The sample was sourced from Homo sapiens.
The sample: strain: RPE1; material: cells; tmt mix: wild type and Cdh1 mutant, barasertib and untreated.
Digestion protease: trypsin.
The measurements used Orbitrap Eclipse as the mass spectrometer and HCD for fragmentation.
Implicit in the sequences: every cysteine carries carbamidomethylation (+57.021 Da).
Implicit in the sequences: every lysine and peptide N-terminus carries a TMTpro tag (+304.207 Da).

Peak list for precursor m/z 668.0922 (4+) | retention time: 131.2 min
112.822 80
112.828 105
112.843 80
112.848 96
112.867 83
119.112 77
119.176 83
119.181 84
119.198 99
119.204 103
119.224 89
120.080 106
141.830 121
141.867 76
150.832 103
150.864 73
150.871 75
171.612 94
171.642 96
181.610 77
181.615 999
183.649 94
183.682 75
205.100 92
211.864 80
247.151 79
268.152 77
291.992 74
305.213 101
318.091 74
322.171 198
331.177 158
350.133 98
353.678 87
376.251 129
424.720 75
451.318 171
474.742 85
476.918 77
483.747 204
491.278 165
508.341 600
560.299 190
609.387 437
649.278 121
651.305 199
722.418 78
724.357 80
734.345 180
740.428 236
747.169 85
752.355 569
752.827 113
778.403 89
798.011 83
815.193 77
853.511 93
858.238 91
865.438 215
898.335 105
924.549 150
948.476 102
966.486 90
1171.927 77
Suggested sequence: ADCTITMADSDFLALMTGK (0.99)
Modified residues: only the fixed ones
Molecular formula: C102[13C]14H191N23[15N]4O37S3
Theoretical neutral mass: 2668.3407 Da
Precursor error: -0.4 ppm
Explained intensity: 44%
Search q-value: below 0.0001
Source protein: Sterol carrier protein 2 (SCP2, P22307)
Organism: Homo sapiens
Measured neutral mass: 2668.340 Da
Residues the ladder does not order: M7-L13
Ions assigned: [(120.08, "imm F"), (305.21, "cleaved tag"), (318.09, "DSD internal"), (350.13, "SDF internal"), (376.25, "b1"), (451.32, "y1"), (491.28, "b2"), (508.34, "y2"), (609.39, "y3"), (651.31, "b3"), (722.42, "y4-H2O"), (724.36, "a4"), (734.35, "b4-H2O"), (740.43, "y4"), (752.36, "b4"), (778.40, "y12-NH3 2+"), (853.51, "y5"), (865.44, "b5"), (924.55, "y6"), (948.48, "b6-H2O"), (966.49, "b6")]